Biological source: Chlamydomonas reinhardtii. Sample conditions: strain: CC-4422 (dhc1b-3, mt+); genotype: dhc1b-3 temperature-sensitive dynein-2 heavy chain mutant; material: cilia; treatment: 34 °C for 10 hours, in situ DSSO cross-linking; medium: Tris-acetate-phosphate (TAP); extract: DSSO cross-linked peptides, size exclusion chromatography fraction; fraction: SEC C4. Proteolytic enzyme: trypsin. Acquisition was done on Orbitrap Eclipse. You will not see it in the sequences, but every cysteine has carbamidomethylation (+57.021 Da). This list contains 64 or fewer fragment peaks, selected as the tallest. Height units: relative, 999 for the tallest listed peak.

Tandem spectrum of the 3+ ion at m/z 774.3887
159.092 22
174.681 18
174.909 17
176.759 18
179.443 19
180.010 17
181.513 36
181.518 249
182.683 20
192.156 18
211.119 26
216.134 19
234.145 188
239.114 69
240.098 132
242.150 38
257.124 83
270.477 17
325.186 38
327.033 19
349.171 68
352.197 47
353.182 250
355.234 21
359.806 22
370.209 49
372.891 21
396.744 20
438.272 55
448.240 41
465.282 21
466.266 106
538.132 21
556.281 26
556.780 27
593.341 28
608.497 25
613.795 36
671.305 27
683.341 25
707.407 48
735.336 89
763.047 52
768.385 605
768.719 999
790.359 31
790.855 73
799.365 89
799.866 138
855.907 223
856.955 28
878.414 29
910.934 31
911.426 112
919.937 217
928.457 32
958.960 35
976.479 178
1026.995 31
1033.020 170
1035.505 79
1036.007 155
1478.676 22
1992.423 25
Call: QQLLQLQQDDGRTYWVDSK 99%
PTMs: none
Elemental formula: C101H157N29O34
Share of listed intensity explained: 83%
Bond coverage: 12 of 18
Taxon: Chlamydomonas reinhardtii
Neutral mass: 2320.144 Da
Residues the ladder does not order: G11-W15, S18-K19
Fragment ions: immonium W at 159.09; y2-H2O+ at 216.13; y2+ at 234.15; b2-H2O+ at 239.11; b2-NH3+ at 240.10; internal QL at 242.15; b2+ at 257.12; y3+ at 349.17; b3-H2O+ at 352.20; b3-NH3+ at 353.18; internal QLL at 355.23; b3+ at 370.21; y4+ at 448.24; b4-H2O+ at 465.28; b4-NH3+ at 466.27; y9++ at 556.28; y9++ 13C at 556.78; b5-H2O+ at 593.34; y10++ at 613.80; y11++ at 671.31; b6-NH3+ at 707.41; y12++ at 735.34; parent-H2O+++ at 768.39; parent-NH3+++ at 768.72; y13-H2O++ at 790.36; y13-NH3++ at 790.86; y13++ at 799.37; y13++ 13C at 799.87; y14++ at 855.91; y15-H2O++ at 910.93; y15-NH3++ at 911.43; y15++ at 919.94; b15-H2O++ at 928.46; y16++ at 976.48; y17++ at 1033.02; b17-H2O++ at 1035.51; b17-NH3++ at 1036.01